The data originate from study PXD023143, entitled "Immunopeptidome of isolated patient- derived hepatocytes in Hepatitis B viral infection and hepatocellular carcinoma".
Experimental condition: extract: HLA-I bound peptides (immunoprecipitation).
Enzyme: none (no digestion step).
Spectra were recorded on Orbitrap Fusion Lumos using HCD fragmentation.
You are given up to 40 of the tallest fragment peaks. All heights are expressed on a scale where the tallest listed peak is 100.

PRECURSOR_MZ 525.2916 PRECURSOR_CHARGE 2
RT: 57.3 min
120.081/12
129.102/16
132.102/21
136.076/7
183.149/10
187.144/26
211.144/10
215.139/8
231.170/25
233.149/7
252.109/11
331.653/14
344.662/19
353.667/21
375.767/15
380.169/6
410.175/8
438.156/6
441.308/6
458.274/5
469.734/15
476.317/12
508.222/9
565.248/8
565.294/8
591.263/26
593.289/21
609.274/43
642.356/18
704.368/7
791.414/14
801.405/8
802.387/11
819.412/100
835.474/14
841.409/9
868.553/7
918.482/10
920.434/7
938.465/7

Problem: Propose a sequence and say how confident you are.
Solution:
#1 NHQGATPLVL, 0.99

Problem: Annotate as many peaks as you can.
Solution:
819.412  b8
609.274  b6
591.263  b6-H2O
231.170  y2
353.667  b7++
132.102  y1
344.662  b7-H2O++
791.414  a8
802.387  b8-NH3
252.109  b2
211.144  internal PL
918.482  b9
183.149  internal PL-CO
508.222  b5
801.405  b8-H2O
380.169  b3
441.308  y4

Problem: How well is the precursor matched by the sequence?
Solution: Error +2.0 ppm vs. calculated m/z 525.2905.

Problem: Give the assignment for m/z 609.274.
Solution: Assignment for m/z 609.274: b6, i.e. the first 6 residues (NHQGAT), charge 1+.

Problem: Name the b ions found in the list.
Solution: b2, b3, b5, b6, b7, b8 and b9.